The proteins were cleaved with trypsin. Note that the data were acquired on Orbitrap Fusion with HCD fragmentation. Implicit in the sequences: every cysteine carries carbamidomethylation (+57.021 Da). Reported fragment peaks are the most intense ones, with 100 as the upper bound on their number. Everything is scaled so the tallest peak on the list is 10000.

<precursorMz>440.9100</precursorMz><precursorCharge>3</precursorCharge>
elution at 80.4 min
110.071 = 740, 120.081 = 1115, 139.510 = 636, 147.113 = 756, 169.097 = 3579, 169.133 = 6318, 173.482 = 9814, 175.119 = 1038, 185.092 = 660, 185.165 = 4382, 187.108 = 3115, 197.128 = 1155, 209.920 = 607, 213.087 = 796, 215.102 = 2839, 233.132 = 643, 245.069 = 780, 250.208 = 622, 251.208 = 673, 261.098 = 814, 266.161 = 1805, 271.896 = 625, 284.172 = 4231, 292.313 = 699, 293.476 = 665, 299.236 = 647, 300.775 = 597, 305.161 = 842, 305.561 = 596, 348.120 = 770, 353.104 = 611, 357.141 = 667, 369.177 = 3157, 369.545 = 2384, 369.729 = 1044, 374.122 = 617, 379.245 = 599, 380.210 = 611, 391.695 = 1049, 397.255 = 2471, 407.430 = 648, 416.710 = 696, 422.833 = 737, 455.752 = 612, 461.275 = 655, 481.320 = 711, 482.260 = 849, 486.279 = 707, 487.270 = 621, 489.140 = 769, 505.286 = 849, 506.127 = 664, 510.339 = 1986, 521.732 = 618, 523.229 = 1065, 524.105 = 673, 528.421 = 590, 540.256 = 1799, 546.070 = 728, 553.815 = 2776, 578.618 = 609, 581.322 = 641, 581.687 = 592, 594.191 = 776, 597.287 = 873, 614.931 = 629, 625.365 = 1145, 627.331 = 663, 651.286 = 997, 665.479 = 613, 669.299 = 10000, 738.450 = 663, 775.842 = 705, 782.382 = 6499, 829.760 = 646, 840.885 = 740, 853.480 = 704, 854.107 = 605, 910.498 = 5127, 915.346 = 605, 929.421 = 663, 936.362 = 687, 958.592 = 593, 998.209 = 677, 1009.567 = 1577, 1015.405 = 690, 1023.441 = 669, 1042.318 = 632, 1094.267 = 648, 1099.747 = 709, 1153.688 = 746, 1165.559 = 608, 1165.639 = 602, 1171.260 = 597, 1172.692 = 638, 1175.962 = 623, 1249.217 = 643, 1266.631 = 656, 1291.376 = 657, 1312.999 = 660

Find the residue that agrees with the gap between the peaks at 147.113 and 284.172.
Observed difference: 137.059. Matching residue: histidine (H). Residue mass: 137.059.

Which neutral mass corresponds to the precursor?
From (m/z − 1.00728) × 3 we get 1319.708 Da.

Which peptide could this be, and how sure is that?
VDPVGDLDIIHK
Estimated confidence: 99%

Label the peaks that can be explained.
y1 +K (147.113); y2 +H (284.172); y3 +I (397.255); y4 +I (510.339); y5 +D (625.365); y6 +L (738.450); y6²⁺ (369.729); y7 +D (853.480); y8 +G (910.498); y8²⁺ (455.752); y9 +V (1009.567); y9²⁺ (505.286); y10²⁺ +P (553.815); y10³⁺ (369.545); b2 +VD (215.102); y2-H2O (266.161); y3-H2O (379.245); a2 (187.108); internal DPVG (369.177); internal PVGDL (482.260); internal PVGDLD (597.287); H immonium (110.071)